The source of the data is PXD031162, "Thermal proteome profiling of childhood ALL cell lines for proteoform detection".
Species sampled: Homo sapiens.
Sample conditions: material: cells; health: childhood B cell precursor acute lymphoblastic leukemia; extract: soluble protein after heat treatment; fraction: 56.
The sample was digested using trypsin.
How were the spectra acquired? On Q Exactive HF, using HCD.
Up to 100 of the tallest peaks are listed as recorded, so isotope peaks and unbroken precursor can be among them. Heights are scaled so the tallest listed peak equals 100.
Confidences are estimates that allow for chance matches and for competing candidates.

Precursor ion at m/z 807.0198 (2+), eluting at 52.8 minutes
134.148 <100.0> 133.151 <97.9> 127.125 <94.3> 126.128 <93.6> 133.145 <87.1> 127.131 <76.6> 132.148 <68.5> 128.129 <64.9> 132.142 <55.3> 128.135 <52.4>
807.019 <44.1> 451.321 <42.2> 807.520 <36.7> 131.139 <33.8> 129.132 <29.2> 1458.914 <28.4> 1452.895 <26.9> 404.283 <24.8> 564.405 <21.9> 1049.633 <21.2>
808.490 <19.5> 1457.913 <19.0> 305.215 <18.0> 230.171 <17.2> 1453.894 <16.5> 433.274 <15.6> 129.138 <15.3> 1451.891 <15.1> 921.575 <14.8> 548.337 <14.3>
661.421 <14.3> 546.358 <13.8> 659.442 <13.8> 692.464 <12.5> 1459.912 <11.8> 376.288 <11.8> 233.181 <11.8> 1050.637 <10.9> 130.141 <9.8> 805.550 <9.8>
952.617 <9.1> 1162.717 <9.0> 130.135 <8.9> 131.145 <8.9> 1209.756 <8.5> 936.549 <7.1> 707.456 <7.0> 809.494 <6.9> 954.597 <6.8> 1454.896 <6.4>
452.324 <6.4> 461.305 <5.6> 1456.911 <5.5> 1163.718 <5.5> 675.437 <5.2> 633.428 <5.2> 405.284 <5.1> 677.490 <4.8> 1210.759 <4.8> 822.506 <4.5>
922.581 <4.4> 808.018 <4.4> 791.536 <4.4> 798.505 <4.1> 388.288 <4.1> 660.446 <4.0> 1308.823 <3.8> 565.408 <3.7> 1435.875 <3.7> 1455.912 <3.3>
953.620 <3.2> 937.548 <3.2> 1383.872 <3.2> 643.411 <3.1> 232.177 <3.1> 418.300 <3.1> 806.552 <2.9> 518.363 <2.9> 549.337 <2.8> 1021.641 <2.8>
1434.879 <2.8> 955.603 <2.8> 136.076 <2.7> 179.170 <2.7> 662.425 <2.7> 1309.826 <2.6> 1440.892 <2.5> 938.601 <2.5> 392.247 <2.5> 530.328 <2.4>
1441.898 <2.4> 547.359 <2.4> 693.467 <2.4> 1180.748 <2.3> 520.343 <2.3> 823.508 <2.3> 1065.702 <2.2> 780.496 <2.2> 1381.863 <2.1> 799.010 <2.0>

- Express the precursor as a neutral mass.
  The value is 1612.025 Da, the product of (m/z − 1.00728) and 2.

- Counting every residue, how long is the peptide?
  9 amino acid residues.

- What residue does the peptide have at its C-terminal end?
  Lysine, i.e. K.

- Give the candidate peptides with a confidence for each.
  {"(tmtpro)-VGSIFLQLK(tmtpro)": "99%"}

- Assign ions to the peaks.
  451.321,y1
564.405,y2
692.464,y3
952.617,y5
1065.702,y6
1209.756,y8
404.283,b1
461.305,b2
548.337,b3
661.421,b4
921.575,b6
1049.633,b7
1162.717,b8
675.437,y3-NH3
530.328,b3-H2O
643.411,b4-H2O
376.288,a1
520.343,a3
633.428,a4
1021.641,a7
798.505,parent-NH3²⁺
807.019,parent²⁺
305.215,cleaved tag
126.128,reporter ion
127.125,reporter ion
127.131,reporter ion
128.129,reporter ion
128.135,reporter ion
129.132,reporter ion
129.138,reporter ion
130.135,reporter ion
130.141,reporter ion
131.139,reporter ion
131.145,reporter ion
132.142,reporter ion
132.148,reporter ion
133.145,reporter ion
133.151,reporter ion
134.148,reporter ion
405.284,b1 iso1
452.324,y1 iso1
549.337,b3 iso1
565.408,y2 iso1
662.425,b4 iso1
693.467,y3 iso1
799.010,parent-NH3²⁺ iso1
807.520,parent²⁺ iso1
808.018,parent²⁺ iso2
922.581,b6 iso1
953.620,y5 iso1
1050.637,b7 iso1
1163.718,b8 iso1
1210.759,y8 iso1

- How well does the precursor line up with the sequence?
  The theoretical value, m/z 807.0177, yields a relative error of +2.6 ppm.

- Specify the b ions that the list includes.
  b1, b2, b3, b4, b6, b7 and b8.

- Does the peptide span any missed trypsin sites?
  No.

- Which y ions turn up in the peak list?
  y1, y2, y3, y5, y6 and y8.